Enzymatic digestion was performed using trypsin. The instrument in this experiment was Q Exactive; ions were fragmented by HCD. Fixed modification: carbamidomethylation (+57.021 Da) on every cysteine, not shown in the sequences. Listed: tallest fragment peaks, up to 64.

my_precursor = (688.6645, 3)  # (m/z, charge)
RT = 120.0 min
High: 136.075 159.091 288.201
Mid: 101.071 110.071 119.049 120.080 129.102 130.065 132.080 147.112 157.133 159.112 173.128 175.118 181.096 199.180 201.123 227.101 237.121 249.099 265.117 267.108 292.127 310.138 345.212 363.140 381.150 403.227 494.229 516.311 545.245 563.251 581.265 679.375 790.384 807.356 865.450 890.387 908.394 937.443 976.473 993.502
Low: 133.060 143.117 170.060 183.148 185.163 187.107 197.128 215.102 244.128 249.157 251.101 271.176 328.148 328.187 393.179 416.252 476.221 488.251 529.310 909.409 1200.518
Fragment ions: 101.071 [Q immonium], 110.071 [H immonium], 136.075 [Y immonium], 159.091 [W immonium], 173.128 [internal LS-CO], 175.118 [y1+], 201.123 [internal LS], 227.101 [internal PE], 237.121 [internal TY-CO], 249.099 [b2-H2O+], 265.117 [internal TY], 267.108 [b2+], 271.176 [y2-NH3+], 288.201 [y2+], 292.127 [internal YQ], 310.138 [internal PET-H2O], 328.148 [internal PET], 363.140 [b3-H2O+], 381.150 [b3+], 403.227 [y3+], 476.221 [b4-H2O+], 488.251 [y7-H2O++], 494.229 [b4+], 516.311 [y4+], 563.251 [b5-H2O+], 581.265 [b5+], 679.375 [y5+], 807.356 [b7+], 865.450 [y6+], 890.387 [b8-H2O+], 976.473 [y7-NH3+], 993.502 [y7+]
Call: EHNLSPETYQWYLDLR (secure)
Mods: none
Calculated mass: 2062.9749 Da
Error: -1.5 ppm
Cleavages seen: 12 of 15
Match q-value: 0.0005